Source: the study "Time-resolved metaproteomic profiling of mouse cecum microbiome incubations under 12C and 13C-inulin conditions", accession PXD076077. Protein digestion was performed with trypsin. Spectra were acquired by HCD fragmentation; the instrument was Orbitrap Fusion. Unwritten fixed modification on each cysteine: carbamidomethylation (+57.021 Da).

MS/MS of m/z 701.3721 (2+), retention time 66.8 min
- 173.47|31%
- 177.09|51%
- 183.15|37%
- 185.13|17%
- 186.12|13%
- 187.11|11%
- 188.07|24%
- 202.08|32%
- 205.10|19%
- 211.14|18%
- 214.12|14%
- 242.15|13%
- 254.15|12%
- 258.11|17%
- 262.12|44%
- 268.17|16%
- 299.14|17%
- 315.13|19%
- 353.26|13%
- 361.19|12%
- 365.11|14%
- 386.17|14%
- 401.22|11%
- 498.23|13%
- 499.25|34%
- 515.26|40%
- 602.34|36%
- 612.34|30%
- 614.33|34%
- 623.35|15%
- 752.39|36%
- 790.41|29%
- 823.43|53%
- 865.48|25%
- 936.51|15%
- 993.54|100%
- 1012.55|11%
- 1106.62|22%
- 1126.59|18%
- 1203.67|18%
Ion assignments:
| m/z | ion |
|---|---|
| 177.09 | y2 |
| 185.13 | b2 |
| 242.15 | b3 |
| 254.15 | internal PGV |
| 258.11 | internal AGE |
| 268.17 | internal LPG |
| 315.13 | internal GEQ |
| 361.19 | internal VFN |
| 386.17 | internal AGEQ |
| 401.22 | internal PGVF |
| 499.25 | b5 |
| 515.26 | internal PGVFN |
| 612.34 | b6 |
| 614.33 | internal PGVFNV |
| 790.41 | y8 |
| 865.48 | b9 |
| 1012.55 | b10 |
| 1126.59 | b11 |
Rank 1: IAGEQLPGVFNVSA
Probability correct: 0.99
Modified residues: none | Formula: C63H100N16O20 | Monoisotopic mass: 1400.7300 Da | Backbone bonds with an ion: 8 of 13 | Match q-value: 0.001 | Measured neutral mass: 1400.730 Da | Cleavage: one end was not made by the enzyme | Order not shown by the fragments: I1-A2, E4-Q5, P7-V9, S13-A14